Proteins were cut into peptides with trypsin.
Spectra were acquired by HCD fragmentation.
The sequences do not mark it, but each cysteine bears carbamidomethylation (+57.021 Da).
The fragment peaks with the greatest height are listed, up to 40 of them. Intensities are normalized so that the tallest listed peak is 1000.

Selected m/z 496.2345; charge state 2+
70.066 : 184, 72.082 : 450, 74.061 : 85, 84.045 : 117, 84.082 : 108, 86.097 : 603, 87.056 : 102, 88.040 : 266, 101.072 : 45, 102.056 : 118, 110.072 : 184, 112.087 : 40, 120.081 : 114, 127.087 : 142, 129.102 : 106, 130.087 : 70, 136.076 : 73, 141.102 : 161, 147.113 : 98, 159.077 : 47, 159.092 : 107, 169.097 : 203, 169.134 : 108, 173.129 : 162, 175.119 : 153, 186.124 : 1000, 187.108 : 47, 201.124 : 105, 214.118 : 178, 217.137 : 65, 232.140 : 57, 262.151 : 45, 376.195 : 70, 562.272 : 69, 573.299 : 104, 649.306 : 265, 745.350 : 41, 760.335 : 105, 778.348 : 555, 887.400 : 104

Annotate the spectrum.
175.119 is y1 +R; 262.151 is y2 +S; 376.195 is y3 +N; 562.272 is y4 +W; 649.306 is y5 +S; 778.348 is y6 +E; 214.118 is b2 +NV; 760.335 is y6-H2O; 87.056 is a1; 186.124 is a2; 72.082 is imm(V); 84.045 is imm(E-H2O); 102.056 is imm(E); 112.087 is imm(R-NH3); 159.092 is imm(W)

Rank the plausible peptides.
NVESWNSR
Reliability: confident, 99%

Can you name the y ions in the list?
y1, y2, y3, y4, y5 and y6.

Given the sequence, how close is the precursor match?
The theoretical m/z is 496.2332, which gives an error of +2.6 ppm.

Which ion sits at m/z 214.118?
The peak at m/z 214.118 is assigned to b2, which represents the first 2 residues (NV), charge 1+.